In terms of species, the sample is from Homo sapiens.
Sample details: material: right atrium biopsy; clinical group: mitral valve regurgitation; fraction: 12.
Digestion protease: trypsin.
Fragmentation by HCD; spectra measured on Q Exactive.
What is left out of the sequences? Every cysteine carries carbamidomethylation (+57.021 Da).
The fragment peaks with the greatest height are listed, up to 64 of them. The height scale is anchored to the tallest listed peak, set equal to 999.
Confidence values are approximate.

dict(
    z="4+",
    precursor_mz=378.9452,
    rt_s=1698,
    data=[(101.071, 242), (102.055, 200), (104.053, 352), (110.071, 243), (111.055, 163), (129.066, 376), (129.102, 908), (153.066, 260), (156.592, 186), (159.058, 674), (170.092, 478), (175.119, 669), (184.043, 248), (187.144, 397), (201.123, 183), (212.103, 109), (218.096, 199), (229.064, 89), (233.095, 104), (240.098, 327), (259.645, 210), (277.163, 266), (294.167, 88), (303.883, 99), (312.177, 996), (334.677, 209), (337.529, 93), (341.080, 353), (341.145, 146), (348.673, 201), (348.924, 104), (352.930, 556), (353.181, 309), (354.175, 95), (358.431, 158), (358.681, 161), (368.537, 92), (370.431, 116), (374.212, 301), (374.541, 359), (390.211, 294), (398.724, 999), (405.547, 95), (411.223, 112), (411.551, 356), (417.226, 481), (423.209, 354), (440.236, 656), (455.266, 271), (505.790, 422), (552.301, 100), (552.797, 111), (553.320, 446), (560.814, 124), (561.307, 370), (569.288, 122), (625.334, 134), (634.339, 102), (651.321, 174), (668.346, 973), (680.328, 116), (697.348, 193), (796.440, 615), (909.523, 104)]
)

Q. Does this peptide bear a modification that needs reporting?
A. No modifications to list.

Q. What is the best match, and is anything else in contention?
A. NMEQTIKDLQHR (confidence 0.99)

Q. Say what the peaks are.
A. 101.071: Q immonium, 102.055: E immonium, 104.053: M immonium, 110.071: H immonium, 156.592: y2^2, 175.119: y1, 218.096: a2, 229.064: b2-17, 277.163: y4^2, 294.167: y2-18, 312.177: y2, 334.677: y5^2, 337.529: y8^3, 390.211: y6-17^2, 398.724: y6^2, 423.209: b7^2, 440.236: y3, 455.266: y7^2, 505.790: y8^2, 553.320: y4, 560.814: y9-18^2, 561.307: y9-17^2, 625.334: y10-18^2, 634.339: y10^2, 651.321: y5-17, 668.346: y5, 796.440: y6, 909.523: y7